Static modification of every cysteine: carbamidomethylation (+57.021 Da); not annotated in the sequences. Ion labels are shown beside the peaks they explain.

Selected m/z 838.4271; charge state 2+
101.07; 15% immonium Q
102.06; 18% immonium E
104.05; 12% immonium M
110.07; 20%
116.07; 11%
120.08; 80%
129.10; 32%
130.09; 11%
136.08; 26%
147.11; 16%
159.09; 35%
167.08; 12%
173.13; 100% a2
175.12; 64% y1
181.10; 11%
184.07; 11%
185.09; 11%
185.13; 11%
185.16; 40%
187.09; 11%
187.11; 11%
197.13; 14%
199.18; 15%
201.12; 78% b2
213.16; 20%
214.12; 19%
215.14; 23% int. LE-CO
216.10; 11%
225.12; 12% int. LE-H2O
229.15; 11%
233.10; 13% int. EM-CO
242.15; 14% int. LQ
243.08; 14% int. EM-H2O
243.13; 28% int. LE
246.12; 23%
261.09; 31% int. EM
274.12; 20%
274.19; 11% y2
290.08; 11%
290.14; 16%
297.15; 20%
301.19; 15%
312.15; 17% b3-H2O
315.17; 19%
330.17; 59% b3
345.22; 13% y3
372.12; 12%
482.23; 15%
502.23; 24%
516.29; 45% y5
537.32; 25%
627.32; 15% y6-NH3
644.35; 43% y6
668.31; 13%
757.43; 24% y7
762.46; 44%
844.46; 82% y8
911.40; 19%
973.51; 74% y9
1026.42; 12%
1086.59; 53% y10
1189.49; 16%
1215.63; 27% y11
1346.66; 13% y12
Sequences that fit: {"SLEMELESLQGNAVR": 0.90}
Modified residues: none | Molecular formula: C69H118N20O26S | Precursor error: +8.9 ppm | Matched intensity: 55% | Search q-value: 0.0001 | Taxon: Neurospora crassa | Observed mass: 1674.840 Da

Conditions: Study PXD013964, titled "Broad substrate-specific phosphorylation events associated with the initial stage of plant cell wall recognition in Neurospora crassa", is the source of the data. The sample was prepared from Neurospora crassa. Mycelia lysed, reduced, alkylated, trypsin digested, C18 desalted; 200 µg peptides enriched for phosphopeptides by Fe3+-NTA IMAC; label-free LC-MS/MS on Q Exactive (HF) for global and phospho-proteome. Conditions of this sample: strain: FGSC 2489; genotype: wild type; medium: Vogel's salts, pre-grown on 2% sucrose; treatment: glucomannodextrins; dose: 2 mM; time: 2 minute. The digestion used trypsin.